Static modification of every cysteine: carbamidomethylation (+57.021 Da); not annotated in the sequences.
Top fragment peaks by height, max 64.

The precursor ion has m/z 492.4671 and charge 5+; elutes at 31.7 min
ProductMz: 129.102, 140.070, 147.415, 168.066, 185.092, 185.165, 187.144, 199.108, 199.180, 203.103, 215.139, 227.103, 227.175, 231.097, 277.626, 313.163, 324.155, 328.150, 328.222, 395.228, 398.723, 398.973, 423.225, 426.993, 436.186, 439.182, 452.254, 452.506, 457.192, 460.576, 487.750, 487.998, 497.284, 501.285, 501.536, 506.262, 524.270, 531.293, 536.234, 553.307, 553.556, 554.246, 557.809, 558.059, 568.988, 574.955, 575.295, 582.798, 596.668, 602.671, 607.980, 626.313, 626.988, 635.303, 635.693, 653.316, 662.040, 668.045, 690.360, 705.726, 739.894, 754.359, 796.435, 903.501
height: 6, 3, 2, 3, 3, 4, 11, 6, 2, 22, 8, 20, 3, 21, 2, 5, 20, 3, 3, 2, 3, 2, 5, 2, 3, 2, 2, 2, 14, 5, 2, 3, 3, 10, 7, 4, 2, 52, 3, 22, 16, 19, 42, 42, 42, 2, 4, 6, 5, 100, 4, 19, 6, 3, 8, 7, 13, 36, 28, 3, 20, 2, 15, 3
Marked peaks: int. SP 185.092, int. TL-CO 187.144, int. EP-CO 199.108, int. LL-CO 199.180, a2 203.103, int. TL 215.139, int. EP 227.103, int. LL 227.175, b2 231.097, int. PEP 324.155, b3 328.150, int. TLL 328.222, int. PEPV 423.225, b4-H2O 439.182, b4 457.192, y11+++ 460.576, int. PEPVT 524.270, y13+++ 531.293, b5-H2O 536.234, b5 554.246, y14+++ 568.988, y9++ 582.798, y15+++ 602.671, y10++ 626.313, b6-H2O 635.303, y16+++ 635.693, b6 653.316, y17+++ 668.045, y11++ 690.360, y12++ 739.894, b7 754.359, y13++ 796.435, y15++ 903.501
Proposed peptide: TEPEPVTLLVKSPNQRHRDLE 99%
Chemical formula: C106H176N32O35 | Monoisotopic mass: 2457.2976 Da | Error: +0.6 ppm | Matched intensity: 69% | Cleavages seen: 11 of 20 | Order not fixed by the main ion series: T1-E2, P13-E21

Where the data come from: Experimental condition: run type: standard. For these spectra the fragmentation method was HCD. No biological sample was used; the peptides were synthesised.